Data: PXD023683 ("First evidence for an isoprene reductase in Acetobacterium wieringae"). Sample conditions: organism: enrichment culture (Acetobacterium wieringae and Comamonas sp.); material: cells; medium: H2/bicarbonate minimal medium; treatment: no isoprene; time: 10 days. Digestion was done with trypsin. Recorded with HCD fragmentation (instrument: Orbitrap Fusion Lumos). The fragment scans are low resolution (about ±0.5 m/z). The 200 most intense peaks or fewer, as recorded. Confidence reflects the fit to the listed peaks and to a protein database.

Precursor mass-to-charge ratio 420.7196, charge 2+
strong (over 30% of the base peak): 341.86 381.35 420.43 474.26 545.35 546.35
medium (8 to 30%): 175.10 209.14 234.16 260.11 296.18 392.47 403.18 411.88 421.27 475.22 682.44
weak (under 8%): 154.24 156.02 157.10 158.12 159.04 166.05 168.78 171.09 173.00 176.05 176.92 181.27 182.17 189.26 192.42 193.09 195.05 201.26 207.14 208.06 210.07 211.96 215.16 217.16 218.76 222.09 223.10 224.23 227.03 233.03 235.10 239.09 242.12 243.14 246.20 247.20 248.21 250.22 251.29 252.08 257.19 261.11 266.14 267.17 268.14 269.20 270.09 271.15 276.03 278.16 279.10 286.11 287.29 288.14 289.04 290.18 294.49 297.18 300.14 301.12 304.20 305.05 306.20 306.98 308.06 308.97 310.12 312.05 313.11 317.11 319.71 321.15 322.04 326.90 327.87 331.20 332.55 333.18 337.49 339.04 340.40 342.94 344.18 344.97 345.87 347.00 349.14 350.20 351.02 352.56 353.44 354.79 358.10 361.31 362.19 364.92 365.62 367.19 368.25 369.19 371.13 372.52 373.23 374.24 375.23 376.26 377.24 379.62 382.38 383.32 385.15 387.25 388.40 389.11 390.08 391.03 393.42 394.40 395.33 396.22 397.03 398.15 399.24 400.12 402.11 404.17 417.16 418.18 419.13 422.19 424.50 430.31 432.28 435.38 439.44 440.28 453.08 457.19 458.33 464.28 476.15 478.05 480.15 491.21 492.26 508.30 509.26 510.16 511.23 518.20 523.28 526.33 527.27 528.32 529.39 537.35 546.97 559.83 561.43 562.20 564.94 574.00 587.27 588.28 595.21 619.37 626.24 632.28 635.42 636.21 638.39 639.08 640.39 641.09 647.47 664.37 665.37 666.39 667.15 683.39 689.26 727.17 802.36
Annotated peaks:
| m/z | ion |
|---|---|
| 175.10 | y1 +R |
| 474.26 | y4 +IDA |
| 545.35 | y5 +A |
| 682.44 | y6 +H |
| 341.86 | y6^2+ |
| 296.18 | b3 +ASH |
| 367.19 | b4 +A |
| 666.39 | b7 +IDA |
| 158.12 | y1-NH3 |
| 457.19 | y4-NH3 |
| 528.32 | y5-NH3 |
| 665.37 | y6-NH3 |
| 278.16 | b3-H2O |
| 411.88 | precursor-H2O^2+ |
| 368.25 | b4 isotope |
| 458.33 | y4-NH3 isotope |
| 475.22 | y4 isotope |
| 529.39 | y5-NH3 isotope |
| 546.35 | y5 isotope |
| 683.39 | y6 isotope |
Peptide candidates:
- ASHAIDAR (prob. 95%)
Molecular formula: C34H57N13O12 | Explained intensity: 51% | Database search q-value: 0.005 | Precursor neutral mass: 839.425 Da | Specificity: one end was not made by the enzyme